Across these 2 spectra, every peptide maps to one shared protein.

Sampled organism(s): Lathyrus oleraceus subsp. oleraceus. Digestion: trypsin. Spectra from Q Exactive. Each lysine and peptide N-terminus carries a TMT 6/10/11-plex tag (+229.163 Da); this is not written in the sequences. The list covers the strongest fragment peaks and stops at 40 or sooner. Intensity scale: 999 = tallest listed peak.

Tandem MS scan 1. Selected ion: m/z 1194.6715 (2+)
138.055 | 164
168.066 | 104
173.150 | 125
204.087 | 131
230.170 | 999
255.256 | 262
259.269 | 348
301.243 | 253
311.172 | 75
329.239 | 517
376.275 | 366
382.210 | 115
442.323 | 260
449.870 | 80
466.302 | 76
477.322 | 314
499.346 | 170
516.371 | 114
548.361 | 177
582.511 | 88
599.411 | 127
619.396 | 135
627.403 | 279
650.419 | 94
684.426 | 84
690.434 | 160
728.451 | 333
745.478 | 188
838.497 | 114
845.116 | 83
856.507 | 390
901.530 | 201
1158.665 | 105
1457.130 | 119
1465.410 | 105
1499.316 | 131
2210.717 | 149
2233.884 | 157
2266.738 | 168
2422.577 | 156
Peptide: VLGQTQPGGVASVM[Oxidation]QAAATK 0.99
Peak assignments: 230.170 -> whole tag; 301.243 -> a1; 311.172 -> internal-PGGV; 329.239 -> b1; 376.275 -> y1; 382.210 -> internal-PGGVA; 442.323 -> b2; 477.322 -> y2; 499.346 -> b3; 548.361 -> y3; 599.411 -> a4; 619.396 -> y4; 627.403 -> b4; 690.434 -> y5; 728.451 -> b5; 838.497 -> b6-H2O; 856.507 -> b6; 901.530 -> y7-CH4SO; 1158.665 -> y10-CH4SO

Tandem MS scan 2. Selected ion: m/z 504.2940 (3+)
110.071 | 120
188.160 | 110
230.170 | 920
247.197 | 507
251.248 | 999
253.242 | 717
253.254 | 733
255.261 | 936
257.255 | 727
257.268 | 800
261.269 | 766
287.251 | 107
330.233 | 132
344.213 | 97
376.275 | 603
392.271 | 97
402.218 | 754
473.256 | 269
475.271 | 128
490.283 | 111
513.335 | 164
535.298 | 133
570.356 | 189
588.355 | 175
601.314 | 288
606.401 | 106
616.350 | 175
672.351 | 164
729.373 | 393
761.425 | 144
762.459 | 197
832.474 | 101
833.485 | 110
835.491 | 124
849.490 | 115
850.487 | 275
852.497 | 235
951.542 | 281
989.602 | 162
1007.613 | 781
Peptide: NEQAGIVGHK 0.90
Peak assignments: 110.071 -> H immonium; 230.170 -> whole tag; 344.213 -> b1; 376.275 -> y1; 473.256 -> b2; 513.335 -> y2; 570.356 -> y3; 601.314 -> b3; 672.351 -> b4; 729.373 -> b5

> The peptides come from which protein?
SMP domain-containing protein (KIW84_065611, A0A9D4WDI4, Pisum sativum).

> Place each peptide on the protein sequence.
VLGQTQPGGVASVMQAAATK (47-66), NEQAGIVGHK (67-76).

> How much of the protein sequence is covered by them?
30 out of 259 residues (12%).